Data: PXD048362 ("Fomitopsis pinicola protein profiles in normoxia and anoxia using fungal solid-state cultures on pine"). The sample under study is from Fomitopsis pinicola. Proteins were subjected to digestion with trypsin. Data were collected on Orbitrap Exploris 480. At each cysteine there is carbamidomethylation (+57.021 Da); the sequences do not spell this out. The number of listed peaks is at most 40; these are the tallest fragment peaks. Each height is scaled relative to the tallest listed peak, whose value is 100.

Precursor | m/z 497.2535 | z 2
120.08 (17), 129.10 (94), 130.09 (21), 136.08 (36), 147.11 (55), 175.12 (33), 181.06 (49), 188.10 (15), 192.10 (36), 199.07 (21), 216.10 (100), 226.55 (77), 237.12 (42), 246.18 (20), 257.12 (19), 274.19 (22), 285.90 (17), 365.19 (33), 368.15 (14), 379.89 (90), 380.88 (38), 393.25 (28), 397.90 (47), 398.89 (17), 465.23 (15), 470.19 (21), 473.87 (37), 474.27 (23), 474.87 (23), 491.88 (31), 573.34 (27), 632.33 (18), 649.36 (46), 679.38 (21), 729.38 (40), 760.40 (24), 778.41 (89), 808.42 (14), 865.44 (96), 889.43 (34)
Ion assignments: 147.11 y1 | 246.18 y2 | 393.25 y3 | 649.36 y6 | 778.41 y7 | 216.10 b2 | 129.10 y1-H2O | 130.09 y1-NH3 | 760.40 y7-H2O | 889.43 y8-NH3 | 199.07 b2-NH3 | 188.10 a2 | 257.12 GAQ internal | 120.08 imm(F)
Peptide candidates:
* SQEGAQFVK, 0.99
Mods: none
Monoisotopic mass: 992.4927 Da
Precursor error: -0.3 ppm
Bonds covered: 5 of 8
Precursor neutral mass: 992.492 Da
Residues the ladder does not order: S1-Q2, G4-Q6